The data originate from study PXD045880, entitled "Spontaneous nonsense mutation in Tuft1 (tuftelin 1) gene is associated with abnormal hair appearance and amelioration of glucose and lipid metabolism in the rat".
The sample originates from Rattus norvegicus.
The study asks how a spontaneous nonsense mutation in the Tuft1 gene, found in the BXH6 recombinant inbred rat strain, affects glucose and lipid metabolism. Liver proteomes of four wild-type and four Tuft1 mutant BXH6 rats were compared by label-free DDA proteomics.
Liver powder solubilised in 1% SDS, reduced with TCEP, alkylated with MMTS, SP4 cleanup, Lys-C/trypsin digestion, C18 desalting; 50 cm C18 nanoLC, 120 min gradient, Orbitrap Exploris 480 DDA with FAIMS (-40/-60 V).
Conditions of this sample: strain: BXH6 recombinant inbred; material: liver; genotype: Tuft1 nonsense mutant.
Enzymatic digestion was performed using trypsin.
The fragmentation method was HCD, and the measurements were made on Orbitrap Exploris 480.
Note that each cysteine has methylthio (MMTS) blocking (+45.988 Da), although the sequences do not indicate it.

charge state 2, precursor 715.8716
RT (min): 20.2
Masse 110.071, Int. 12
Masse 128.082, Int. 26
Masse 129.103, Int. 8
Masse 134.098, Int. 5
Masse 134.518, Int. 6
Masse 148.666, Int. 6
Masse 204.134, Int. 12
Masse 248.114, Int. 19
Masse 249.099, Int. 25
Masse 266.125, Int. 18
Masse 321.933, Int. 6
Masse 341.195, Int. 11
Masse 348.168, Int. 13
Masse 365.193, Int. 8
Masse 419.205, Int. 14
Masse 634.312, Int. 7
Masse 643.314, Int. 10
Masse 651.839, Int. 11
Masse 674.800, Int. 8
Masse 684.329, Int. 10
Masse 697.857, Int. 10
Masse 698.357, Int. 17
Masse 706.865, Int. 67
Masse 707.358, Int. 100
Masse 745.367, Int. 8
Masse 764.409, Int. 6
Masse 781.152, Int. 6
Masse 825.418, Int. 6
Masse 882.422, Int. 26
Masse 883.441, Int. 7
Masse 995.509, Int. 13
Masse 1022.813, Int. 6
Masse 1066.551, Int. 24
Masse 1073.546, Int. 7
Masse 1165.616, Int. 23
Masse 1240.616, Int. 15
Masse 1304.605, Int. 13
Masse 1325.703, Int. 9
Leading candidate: QHVALHQEFHGK - almost certain
Chemical formula: C64H95N21O17
Calculated monoisotopic mass: 1429.7215 Da
Mass error: +5.0 ppm
Explained intensity: 70%
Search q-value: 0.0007
Organism: Rattus norvegicus
Labelled peaks: imm(H) 110.071, y1-H2O 129.103, y2 204.134, b2-H2O 248.114, b2-NH3 249.099, b2 266.125, y3 341.195, b3-NH3 348.168, b3 365.193, b4-NH3 419.205, b11-NH3 2+ 634.312, y11 2+ 651.839, prec-H2O 2+ 706.865, prec-NH3 2+ 707.358, y6 745.367, y7 882.422, y8 995.509, y9 1066.551, y10 1165.616